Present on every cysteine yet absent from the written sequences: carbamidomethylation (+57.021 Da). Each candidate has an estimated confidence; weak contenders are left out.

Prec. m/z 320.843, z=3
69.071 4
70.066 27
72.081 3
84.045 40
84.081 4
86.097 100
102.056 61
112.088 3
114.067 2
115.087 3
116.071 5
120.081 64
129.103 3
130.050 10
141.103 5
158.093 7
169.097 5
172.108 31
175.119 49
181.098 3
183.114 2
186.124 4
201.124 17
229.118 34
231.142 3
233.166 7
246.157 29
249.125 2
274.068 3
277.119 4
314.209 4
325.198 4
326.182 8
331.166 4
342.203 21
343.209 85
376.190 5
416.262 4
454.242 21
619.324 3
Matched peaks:
- P immonium, 70.066
- E-H2O immonium, 84.045
- L/I immonium, 86.097
- E immonium, 102.056
- R-NH3 immonium, 112.088
- F immonium, 120.081
- PA-CO internal, 141.103
- y1-NH3+, 158.093
- PA internal, 169.097
- y3++, 172.108
- y1+, 175.119
- a2+, 201.124
- b2+, 229.118
- y2+, 246.157
- FE-CO internal, 249.125
- FE internal, 277.119
- a3+, 314.209
- y3-H2O+, 325.198
- y3-NH3+, 326.182
- b3+, 342.203
- y3+, 343.209
- DIF internal, 376.190
- y4-H2O+, 454.242
- y5+, 619.324
Leading candidate: IDIFEPAR
How sure: 0.98
Formula: C44H69N11O13
Calculated monoisotopic mass: 959.5076 Da
Share of listed intensity explained: 91%
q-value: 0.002
Observed mass: 959.507 Da
Order not shown by the fragments: I1-D2, F4-E5

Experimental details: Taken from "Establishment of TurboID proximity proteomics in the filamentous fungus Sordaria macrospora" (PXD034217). Sample source (organism): Sordaria macrospora. Sample conditions: material: mycelium; medium: Sordaria Westergaard's medium with 50 nM biotin and 40 mg/L arginine; time: 4 days growth; treatment: biotin boost 10 µM, 30 min; extract: biotin affinity purification (Strep-Tactin). Digestion enzyme: trypsin. Instrument: Q Exactive HF. The peak lists were processed by MaxQuant, which moves fragments of known charge to their 1+ m/z.